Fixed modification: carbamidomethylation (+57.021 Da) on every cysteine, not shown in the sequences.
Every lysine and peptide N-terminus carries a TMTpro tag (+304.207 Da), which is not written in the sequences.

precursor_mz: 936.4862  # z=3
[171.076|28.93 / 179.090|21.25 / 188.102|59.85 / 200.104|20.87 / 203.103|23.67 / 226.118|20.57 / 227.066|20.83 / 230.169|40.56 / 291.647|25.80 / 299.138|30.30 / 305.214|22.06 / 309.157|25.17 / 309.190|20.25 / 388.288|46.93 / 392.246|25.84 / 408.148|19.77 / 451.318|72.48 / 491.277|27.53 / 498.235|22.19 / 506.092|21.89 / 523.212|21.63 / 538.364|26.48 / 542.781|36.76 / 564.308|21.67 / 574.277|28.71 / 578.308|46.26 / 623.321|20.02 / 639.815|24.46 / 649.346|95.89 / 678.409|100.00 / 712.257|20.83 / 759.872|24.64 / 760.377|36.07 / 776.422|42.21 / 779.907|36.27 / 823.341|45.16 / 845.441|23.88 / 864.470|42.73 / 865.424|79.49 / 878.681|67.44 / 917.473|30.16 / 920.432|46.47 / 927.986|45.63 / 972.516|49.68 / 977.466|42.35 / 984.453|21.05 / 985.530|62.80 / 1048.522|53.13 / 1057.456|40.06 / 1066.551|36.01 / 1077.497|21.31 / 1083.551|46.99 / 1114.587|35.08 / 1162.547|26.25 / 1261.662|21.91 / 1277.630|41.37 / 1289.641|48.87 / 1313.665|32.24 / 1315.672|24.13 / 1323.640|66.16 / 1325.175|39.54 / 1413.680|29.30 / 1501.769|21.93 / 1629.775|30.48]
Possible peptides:
1) SGEATDGARPQALPEPMQESK	fairly high, 90%
Modifications: only the fixed ones
Elemental formula: C106[13C]14H197N29[15N]4O41S
Precursor mass error: -1.7 ppm
Matched intensity: 16%
Bonds covered: 6 of 20
Measured neutral mass: 2806.437 Da
Peak labels: b4 at 649.346 | b6 at 865.424 | y1 at 451.318 | b3 at 578.308 | b13(2+) at 779.907 | b1 at 392.246 | tag ion at 305.214

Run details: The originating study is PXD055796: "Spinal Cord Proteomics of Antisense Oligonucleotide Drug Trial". The sample comes from Homo sapiens. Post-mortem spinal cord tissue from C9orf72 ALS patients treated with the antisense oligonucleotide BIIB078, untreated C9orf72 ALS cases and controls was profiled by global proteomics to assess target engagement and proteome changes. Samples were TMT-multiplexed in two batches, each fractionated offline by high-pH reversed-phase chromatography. Recorded for this sample: run type: fraction series; material: spinal cord tissue; extract: high-pH reversed-phase peptide fraction; fraction: 54. Protease used: trypsin. Setup: Orbitrap Astral, HCD.